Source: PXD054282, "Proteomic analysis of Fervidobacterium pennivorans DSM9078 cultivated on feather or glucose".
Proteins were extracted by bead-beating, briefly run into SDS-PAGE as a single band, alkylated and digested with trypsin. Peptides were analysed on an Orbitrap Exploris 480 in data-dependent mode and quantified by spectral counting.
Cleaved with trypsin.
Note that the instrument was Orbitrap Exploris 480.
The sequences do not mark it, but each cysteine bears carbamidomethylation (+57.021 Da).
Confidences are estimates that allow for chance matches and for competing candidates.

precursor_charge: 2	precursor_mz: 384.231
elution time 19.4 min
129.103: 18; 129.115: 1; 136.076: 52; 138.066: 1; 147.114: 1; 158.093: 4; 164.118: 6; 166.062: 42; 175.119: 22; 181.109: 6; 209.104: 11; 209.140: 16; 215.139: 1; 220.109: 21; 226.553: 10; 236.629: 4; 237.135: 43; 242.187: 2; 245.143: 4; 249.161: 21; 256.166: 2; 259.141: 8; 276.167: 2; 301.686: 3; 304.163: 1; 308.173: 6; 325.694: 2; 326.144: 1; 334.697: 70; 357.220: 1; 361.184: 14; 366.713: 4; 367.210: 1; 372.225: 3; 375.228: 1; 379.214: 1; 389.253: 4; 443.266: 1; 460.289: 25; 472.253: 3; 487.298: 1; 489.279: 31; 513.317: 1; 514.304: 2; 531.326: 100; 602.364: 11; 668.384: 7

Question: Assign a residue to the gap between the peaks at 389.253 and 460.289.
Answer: The distance between the peaks is 71.036, which fits the residue mass of alanine (A), 71.037.

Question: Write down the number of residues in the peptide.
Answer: The peptide is 7 residues long.

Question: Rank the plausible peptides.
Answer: VHAALTR 0.99

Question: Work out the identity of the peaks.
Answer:
  129.115 Imm-R
  158.093 y1-NH3
  175.119 y1
  181.109 internal HA-CO
  209.104 internal HA
  209.140 a2
  215.139 internal LT
  237.135 b2
  256.166 internal AAL
  259.141 y2-NH3
  276.167 y2
  308.173 b3
  325.694 y6-H2O^2+
  334.697 y6^2+
  372.225 y3-NH3
  375.228 p-H2O^2+
  379.214 b4
  389.253 y3
  443.266 y4-NH3
  460.289 y4
  513.317 y5-H2O
  514.304 y5-NH3
  531.326 y5
  668.384 y6

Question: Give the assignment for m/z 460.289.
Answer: The identity of the m/z 460.289 peak is y4: the last 4 residues (ALTR), charge 1+.

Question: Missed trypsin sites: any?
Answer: The peptide contains none.

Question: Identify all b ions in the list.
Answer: b2, b3 and b4.